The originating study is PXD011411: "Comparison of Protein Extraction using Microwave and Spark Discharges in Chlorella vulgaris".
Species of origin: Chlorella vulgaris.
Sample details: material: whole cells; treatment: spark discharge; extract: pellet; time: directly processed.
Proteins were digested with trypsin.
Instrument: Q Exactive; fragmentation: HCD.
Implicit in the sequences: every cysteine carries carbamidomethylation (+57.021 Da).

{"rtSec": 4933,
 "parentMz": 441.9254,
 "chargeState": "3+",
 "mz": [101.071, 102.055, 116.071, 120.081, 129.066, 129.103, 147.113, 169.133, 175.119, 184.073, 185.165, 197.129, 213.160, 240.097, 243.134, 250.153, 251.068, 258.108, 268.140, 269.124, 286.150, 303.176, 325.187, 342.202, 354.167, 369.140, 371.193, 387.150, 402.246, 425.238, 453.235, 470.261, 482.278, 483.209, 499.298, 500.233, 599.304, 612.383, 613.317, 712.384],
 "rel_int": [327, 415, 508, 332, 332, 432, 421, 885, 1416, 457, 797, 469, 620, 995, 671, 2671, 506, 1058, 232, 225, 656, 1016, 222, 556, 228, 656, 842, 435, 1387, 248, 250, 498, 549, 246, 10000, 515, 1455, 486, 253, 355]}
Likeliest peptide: VLEQELIPVQR 99%
Mods: none; Formula: C59H102N16O18; Monoisotopic mass: 1322.7558 Da; Precursor mass error: -1.1 ppm; Intensity explained: 86%; Precursor neutral mass: 1322.754 Da
Marked peaks:
101.07  immonium Q
102.06  immonium E
169.13  internal PV-CO
175.12  y1
185.17  a2
197.13  internal PV
213.16  b2
240.10  internal EQ-H2O
243.13  internal LE
250.15  y4^2
258.11  internal EQ
286.15  y2-NH3
303.18  y2
325.19  internal PVQ
342.20  b3
369.14  internal EQE-H2O
371.19  internal LEQ
387.15  internal EQE
402.25  y3
453.24  b4-NH3
470.26  b4
499.30  y4
500.23  internal LEQE
599.30  b5
612.38  y5
712.38  b6